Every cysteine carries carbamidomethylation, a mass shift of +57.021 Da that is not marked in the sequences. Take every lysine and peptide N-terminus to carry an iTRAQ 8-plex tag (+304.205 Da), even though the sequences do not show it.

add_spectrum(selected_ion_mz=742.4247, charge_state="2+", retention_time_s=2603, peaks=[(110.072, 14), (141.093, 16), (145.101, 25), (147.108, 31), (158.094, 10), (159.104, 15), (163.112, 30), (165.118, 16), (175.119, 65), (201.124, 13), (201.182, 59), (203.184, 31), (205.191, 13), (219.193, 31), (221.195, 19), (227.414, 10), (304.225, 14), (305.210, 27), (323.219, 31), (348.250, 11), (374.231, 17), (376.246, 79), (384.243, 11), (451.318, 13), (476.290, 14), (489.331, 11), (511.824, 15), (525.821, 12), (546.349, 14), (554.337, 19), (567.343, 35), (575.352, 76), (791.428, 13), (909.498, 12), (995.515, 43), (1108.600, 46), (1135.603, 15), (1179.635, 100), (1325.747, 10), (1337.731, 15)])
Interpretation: ALGFTDTVTVR - confident
PTMs: only the fixed ones
Chemical formula: C59[13C]7H110N17[15N]O20
Mass error: -0.0 ppm
Matched intensity: 39%
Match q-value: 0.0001
Precursor neutral mass: 1482.835 Da
Residues the ladder does not order: T5-D6, T7-V10
Assignments: b1+ 376.246, y5+ 575.352, y1+ 175.119, y10+ 1108.600, y9+ 995.515, cleaved tag 305.210, b3+ 546.349, y7+ 791.428, b6+ 909.498, a1+ 348.250, b2+ 489.331, y1-NH3+ 158.094

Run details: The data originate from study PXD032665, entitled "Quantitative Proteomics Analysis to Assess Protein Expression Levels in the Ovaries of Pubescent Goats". The sample comes from Capra hircus. The sample: strain: Anhui white goat; material: ovary; itraq mix: prepubertal and pubertal ovaries. Digestion: trypsin. Instrument used: Q Exactive HF.